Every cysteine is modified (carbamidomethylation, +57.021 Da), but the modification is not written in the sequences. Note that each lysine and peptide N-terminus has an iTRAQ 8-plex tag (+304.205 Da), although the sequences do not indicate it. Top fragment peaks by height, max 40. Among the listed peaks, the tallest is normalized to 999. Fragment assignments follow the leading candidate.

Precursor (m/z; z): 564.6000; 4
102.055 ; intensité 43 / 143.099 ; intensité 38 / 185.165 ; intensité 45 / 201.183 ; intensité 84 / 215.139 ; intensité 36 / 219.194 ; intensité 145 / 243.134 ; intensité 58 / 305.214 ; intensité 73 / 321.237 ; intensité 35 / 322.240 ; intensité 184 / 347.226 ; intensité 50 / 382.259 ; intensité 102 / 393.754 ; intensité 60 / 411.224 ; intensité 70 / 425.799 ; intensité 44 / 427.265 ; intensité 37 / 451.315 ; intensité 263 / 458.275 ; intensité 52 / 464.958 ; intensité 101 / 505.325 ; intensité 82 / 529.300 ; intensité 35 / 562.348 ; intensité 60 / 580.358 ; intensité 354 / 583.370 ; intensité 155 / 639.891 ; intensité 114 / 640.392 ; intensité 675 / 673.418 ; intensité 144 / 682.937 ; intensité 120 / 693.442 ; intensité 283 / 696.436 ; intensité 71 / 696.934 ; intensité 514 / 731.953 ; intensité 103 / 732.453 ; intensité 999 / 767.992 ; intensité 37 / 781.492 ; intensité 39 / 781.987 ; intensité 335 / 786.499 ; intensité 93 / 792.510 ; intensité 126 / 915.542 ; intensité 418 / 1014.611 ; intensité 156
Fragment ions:
  451.315 y1 +K
  580.358 y2 +E
  693.442 y3 +L
  347.226 y3++
  792.510 y4 +V
  425.799 b2++ +KL
  583.370 b5++ +SLD
  640.392 b6++ +N
  696.934 b7++ +L
  732.453 b8++ +A
  781.987 b9++ +V
  562.348 y2-H2O
  215.139 internal-LE-CO
  243.134 internal-LE
  102.055 Imm-E
  305.214 intact tag
Rank 1: KLSLDNLAVLEK - 0.99
Chemical formula: C81[13C]21H179N24[15N]3O28 | Monoisotopic mass: 2254.4028 Da | Matched intensity: 63% | Observed mass: 2254.371 Da | Order not fixed by the main ion series: K1-L2, S3-D5

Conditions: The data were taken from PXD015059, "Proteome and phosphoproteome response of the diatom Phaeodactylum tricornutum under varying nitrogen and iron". Source organism: Phaeodactylum tricornutum. The sample: material: cells; fraction: fraction 4. Instrument: LTQ Orbitrap Velos.